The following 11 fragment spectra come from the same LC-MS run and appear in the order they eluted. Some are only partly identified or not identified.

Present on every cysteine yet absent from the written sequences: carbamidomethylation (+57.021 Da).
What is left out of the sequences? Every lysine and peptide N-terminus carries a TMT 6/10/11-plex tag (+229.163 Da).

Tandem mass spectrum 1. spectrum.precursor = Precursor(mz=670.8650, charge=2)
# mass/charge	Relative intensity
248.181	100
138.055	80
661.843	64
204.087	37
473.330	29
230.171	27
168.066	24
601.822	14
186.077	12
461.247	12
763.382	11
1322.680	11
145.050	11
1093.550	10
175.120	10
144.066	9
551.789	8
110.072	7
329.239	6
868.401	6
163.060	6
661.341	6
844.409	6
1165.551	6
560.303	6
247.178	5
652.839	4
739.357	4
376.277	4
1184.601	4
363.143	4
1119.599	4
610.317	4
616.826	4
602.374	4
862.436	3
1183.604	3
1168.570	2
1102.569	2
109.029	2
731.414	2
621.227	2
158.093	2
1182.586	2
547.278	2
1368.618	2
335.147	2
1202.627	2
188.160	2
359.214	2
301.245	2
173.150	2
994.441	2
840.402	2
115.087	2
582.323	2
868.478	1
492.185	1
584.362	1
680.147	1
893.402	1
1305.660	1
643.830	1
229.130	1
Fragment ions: none made
Candidates: no confident match

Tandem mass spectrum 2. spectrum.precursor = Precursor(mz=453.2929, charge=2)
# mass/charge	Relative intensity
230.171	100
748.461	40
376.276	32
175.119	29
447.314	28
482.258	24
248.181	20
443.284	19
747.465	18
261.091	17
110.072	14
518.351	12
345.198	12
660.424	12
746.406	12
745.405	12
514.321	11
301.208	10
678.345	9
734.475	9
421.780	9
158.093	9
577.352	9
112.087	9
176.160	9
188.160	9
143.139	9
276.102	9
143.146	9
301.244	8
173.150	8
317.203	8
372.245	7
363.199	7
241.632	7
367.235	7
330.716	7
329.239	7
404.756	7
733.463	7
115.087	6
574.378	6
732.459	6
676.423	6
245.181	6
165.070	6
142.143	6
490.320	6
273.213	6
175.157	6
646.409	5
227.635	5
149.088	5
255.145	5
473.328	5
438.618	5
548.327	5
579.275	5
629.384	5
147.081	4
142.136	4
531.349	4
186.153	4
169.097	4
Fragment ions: none made
Candidates: unidentified

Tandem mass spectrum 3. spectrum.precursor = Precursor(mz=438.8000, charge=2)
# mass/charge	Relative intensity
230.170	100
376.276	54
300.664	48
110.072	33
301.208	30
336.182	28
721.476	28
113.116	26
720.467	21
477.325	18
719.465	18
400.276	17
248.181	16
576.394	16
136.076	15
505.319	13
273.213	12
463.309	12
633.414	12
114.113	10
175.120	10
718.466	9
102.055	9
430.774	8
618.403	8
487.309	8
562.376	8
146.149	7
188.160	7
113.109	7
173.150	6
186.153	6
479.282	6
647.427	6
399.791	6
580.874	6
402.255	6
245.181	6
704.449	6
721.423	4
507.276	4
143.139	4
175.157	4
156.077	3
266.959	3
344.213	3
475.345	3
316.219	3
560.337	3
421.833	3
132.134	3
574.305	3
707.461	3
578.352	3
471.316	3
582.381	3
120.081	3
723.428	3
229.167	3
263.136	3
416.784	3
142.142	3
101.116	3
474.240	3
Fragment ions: none made
Candidates: no peptide assigned

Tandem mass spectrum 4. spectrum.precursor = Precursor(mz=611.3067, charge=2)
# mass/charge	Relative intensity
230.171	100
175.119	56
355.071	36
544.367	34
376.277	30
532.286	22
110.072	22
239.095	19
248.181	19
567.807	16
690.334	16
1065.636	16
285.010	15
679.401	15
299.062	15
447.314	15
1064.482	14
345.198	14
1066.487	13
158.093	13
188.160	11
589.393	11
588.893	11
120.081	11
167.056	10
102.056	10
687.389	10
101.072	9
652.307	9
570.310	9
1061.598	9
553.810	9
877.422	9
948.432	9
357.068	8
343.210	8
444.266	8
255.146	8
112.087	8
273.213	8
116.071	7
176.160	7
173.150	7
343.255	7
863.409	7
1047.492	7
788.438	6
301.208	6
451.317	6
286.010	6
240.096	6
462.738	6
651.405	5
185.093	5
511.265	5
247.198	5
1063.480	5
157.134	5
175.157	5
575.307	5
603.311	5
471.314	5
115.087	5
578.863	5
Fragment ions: 112.087: R-NH3 immonium | 158.093: y1-NH3 | 175.119: y1 | 230.171: intact tag | 345.198: b1 | 444.266: b2 | 532.286: y5 | 575.307: b3 | 690.334: b4 | 877.422: y8 | 948.432: b7 | 1047.492: b8
Candidates:
1) DVMDSNGVR [75%]

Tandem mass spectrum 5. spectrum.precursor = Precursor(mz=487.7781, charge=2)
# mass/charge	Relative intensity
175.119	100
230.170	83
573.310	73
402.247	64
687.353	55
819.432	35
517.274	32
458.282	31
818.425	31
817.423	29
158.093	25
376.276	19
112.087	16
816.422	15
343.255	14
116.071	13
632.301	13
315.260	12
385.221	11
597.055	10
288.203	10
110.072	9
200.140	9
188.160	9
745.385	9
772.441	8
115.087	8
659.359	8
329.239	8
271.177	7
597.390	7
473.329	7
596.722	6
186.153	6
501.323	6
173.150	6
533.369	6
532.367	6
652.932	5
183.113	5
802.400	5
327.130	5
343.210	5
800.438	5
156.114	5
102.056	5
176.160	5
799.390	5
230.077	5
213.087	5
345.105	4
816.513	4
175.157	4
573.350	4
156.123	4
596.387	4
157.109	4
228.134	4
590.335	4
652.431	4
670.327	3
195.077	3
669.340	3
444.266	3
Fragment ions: none made
Candidates: unknown

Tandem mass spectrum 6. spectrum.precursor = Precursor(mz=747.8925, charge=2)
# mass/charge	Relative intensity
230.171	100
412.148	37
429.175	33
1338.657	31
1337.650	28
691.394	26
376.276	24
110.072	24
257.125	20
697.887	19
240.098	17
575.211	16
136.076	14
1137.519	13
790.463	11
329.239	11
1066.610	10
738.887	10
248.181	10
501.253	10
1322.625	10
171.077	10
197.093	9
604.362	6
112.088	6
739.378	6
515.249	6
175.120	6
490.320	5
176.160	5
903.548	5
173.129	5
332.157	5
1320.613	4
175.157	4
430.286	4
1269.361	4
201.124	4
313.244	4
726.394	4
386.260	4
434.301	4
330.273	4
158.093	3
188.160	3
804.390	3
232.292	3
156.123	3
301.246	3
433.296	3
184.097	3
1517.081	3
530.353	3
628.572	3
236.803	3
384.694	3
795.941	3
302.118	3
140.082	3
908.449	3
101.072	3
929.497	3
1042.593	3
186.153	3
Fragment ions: none made
Candidates: no reliable match

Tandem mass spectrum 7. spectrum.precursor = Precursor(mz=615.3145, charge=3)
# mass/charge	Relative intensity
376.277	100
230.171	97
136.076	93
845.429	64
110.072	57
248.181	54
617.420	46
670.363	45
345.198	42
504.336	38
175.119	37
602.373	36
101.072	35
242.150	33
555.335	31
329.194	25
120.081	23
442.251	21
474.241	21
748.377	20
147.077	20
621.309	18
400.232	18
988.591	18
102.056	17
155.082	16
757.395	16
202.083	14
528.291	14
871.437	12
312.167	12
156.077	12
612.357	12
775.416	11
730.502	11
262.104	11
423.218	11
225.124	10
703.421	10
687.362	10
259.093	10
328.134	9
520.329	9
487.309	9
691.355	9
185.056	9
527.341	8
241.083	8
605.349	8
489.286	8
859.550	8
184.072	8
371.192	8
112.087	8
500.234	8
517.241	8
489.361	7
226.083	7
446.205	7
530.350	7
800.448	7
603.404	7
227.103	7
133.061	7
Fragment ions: 101.072: Q immonium | 112.087: R-NH3 immonium | 136.076: Y immonium | 175.119: y1 | 230.171: intact tag | 312.167: y3-NH3 | 329.194: y3 | 345.198: b1 | 400.232: y4 | 423.218: y8++ | 442.251: b2 | 446.205: int(QPGY) | 517.241: int(PGYQA) | 527.341: a3 | 528.291: y5 | 555.335: b3 | 670.363: b4 | 691.355: y6 | 748.377: y7 | 757.395: b5 | 845.429: y8 | 871.437: b6
Candidates:
1) DPLDSNQPGYQAPGR [90%]
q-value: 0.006 | Order taken from the database: P13-G14

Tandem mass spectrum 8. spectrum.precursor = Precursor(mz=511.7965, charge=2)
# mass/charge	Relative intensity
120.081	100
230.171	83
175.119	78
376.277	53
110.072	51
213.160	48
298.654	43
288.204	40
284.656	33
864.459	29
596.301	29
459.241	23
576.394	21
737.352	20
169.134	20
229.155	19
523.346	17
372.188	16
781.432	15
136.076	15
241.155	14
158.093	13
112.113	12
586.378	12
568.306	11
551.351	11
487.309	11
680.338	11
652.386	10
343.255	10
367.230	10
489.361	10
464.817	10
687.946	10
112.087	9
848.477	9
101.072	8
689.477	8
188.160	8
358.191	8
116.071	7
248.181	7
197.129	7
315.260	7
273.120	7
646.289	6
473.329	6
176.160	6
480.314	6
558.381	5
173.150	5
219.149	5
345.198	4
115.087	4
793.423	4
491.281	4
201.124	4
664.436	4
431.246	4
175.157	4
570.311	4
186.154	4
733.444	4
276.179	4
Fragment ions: 112.087: R-NH3 immonium | 120.081: F immonium | 158.093: y1-NH3 | 175.119: y1 | 230.171: intact tag | 273.120: y2-NH3 | 315.260: a1 | 343.255: b1 | 487.309: b3 | 558.381: a4 | 586.378: b4 | 680.338: y6 | 733.444: b5 | 848.477: b6
Candidates:
1) IGSVFDR [45%]

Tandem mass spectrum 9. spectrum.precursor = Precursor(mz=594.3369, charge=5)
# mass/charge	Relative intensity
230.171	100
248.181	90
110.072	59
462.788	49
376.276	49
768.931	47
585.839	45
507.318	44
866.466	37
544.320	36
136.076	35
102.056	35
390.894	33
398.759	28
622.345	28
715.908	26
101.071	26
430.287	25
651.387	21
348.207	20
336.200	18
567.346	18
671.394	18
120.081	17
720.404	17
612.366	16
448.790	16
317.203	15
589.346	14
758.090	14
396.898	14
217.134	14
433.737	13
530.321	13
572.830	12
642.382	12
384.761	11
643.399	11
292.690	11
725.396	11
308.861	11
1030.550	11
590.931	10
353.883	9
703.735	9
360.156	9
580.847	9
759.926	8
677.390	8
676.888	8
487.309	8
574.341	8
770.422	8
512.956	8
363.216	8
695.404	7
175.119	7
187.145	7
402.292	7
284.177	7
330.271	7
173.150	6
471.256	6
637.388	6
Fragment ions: none made
Candidates: none found

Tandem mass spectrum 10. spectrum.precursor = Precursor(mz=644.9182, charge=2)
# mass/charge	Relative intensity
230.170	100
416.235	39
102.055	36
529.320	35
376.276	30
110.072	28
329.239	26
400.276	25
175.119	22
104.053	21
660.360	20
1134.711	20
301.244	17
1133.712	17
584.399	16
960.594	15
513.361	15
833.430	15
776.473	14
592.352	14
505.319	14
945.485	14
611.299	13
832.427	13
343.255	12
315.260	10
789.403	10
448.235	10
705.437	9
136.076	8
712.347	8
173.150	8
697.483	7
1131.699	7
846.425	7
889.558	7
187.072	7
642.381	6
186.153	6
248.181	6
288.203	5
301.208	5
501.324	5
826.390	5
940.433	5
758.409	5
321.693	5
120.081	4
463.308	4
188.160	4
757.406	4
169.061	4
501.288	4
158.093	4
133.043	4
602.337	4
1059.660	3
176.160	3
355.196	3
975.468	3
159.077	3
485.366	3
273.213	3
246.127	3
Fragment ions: 102.055: E immonium | 230.170: intact tag | 301.244: a1 | 329.239: b1 | 376.276: y1 | 400.276: b2 | 463.308: y2 | 485.366: a3 | 513.361: b3 | 584.399: b4 | 705.437: y4 | 776.473: y5 | 889.558: y6 | 960.594: y7
Candidates:
1) VAIAEISK [60%]
2) VAIAIESK [25%]
Looks chimeric with: AAETTEILLDHEK, 3+, precursor 643.36. Ions: 501.288: b3 | 505.319: y2 | 602.337: b4 | 642.381: y3 | 757.406: y4 | 832.427: b6

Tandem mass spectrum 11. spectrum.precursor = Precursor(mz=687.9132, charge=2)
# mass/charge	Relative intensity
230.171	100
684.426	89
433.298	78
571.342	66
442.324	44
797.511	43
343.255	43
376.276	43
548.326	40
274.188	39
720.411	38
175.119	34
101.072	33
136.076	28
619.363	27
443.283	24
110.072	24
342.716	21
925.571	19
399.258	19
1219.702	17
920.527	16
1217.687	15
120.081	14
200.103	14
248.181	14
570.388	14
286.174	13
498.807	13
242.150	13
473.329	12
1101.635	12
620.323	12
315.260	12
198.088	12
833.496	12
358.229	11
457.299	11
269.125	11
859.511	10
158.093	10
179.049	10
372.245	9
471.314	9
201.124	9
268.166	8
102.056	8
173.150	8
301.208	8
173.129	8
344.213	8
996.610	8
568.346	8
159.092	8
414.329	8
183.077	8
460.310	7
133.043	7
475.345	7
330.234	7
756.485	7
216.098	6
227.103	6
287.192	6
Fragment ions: 102.056: E immonium | 158.093: y1-NH3 | 175.119: y1 | 230.171: intact tag | 274.188: y2 | 287.192: b1 | 330.234: a2 | 358.229: b2 | 471.314: b3 | 859.511: b7 | 1101.635: b9
Candidates:
1) GALTLSSLEVR [80%]

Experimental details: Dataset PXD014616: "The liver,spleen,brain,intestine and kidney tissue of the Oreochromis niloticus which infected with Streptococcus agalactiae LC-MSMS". The sample analysed here came from Oreochromis niloticus niloticus. Nile tilapia were infected with a virulent Streptococcus agalactiae strain (HN016) or its attenuated passage-derived strain (YM001), alongside uninfected controls, to study how the pathogen causes acute meningitis. Host tissues were analysed by TMT-labelled quantitative proteomics with high-pH peptide fractionation. Sample conditions: fraction: 5. Proteins were digested with trypsin. Fragmentation by HCD; spectra measured on Q Exactive.